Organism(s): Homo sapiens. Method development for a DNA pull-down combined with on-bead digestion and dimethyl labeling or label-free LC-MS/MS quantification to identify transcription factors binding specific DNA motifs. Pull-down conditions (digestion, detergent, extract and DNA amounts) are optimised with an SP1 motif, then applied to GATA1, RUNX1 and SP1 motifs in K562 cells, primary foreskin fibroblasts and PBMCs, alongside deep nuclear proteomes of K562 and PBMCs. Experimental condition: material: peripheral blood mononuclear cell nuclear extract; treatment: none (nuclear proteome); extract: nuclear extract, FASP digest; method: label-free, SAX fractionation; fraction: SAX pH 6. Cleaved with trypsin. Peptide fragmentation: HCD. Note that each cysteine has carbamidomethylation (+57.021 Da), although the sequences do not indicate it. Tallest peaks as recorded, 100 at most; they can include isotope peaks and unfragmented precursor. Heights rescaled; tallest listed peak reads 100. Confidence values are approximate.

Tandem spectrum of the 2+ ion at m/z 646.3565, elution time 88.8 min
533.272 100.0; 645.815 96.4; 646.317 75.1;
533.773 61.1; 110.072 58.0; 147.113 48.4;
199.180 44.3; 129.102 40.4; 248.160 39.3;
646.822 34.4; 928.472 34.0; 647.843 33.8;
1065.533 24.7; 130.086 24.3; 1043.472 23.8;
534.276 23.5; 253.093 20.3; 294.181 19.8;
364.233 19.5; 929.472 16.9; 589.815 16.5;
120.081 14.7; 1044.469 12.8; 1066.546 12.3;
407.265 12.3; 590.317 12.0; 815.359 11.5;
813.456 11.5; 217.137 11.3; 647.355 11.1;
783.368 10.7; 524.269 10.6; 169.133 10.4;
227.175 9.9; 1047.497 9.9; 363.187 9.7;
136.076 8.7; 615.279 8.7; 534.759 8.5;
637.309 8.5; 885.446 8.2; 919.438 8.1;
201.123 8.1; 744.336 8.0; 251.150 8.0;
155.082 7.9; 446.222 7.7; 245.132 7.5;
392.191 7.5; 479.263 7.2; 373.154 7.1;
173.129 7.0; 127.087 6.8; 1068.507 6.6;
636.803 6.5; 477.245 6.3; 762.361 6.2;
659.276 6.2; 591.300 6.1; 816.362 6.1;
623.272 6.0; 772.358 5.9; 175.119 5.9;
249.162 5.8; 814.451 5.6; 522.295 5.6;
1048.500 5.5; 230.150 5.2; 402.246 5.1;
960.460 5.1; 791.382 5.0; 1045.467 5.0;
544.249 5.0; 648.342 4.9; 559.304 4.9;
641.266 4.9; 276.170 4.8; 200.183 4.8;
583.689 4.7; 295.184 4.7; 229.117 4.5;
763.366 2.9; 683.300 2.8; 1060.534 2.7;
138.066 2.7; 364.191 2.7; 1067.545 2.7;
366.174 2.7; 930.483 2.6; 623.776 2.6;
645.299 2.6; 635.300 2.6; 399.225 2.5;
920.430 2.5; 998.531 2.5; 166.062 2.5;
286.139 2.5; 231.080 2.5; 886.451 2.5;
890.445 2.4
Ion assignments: 147.113 is y1+ | 294.181 is y2+ | 407.265 is y3+ | 522.295 is y4+ | 813.456 is y6+ | 928.472 is y7+ | 1065.533 is y8+ | 533.272 is y8++ | 589.815 is y9++ | 227.175 is b2+ | 364.233 is b3+ | 479.263 is b4+ | 885.446 is b7+ | 998.531 is b8+ | 129.102 is y1-H2O+ | 130.086 is y1-NH3+ | 276.170 is y2-H2O+ | 524.269 is y8-H2O++ | 199.180 is a2+ | 201.123 is internal DI-CO | 229.117 is internal DI | 251.150 is internal IH | 253.093 is internal HD | 366.174 is internal IHD | 544.249 is internal HDYK | 110.072 is H immonium | 120.081 is F immonium | 136.076 is Y immonium | 200.183 is a2+ iso1 | 295.184 is y2+ iso1 | 533.773 is y8++ iso1 | 534.276 is y8++ iso2 | 590.317 is y9++ iso1 | 886.451 is b7+ iso1 | 929.472 is y7+ iso1 | 930.483 is y7+ iso2
Assignment: IIHDYKDIFK, probability 99%
Modifications: none
Formula: C62H94N14O16
Monoisotopic mass: 1290.6972 Da
Precursor mass error: +0.9 ppm
Intensity explained: 52%
Bonds covered: 8 of 9
Order taken from the database: Y5-K6